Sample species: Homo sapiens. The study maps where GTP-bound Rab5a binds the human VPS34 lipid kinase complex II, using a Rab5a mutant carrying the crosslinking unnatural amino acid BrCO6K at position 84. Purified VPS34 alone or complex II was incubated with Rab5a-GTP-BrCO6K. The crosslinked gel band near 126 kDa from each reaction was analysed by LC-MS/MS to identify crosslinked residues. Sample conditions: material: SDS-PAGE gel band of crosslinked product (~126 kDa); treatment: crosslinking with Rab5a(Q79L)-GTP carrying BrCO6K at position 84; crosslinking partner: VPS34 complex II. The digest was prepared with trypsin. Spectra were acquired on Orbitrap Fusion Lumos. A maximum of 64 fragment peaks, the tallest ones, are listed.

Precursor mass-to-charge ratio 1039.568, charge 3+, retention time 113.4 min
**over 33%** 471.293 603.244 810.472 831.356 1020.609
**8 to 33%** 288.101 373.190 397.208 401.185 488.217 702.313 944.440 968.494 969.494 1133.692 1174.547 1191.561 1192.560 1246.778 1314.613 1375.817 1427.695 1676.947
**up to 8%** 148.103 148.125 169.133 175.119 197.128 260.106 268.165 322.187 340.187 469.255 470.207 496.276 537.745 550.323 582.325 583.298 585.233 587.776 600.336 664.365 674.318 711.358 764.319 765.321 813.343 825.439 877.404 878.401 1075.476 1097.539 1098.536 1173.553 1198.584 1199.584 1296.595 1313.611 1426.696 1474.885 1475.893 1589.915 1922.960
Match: LQALLGDNEKMNLSDVELIPLPLEPQVK (prob. 90%)
Mods: none
Formula: C139H234N34O44S
Matched intensity: 36%
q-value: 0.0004
Protein match: Phosphatidylinositol 3-kinase catalytic subunit type 3 (PIK3C3, Q8NEB9)
Neutral mass: 3115.682 Da
Ions assigned: 471.293 [y(4)], 600.336 [y(5)], 810.472 [y(7)], 1020.609 [y(9)], 1133.692 [y(10)], 1246.778 [y(11)], 1375.817 [y(12)], 1474.885 [y(13)], 1589.915 [y(14)], 1676.947 [y(15)], 825.439 [b(8)], 582.325 [y(5)-18], 340.187 [int PLE], 550.323 [int PLPLE], 664.365 [int PLEPQV], 1475.893 [y(13)+i]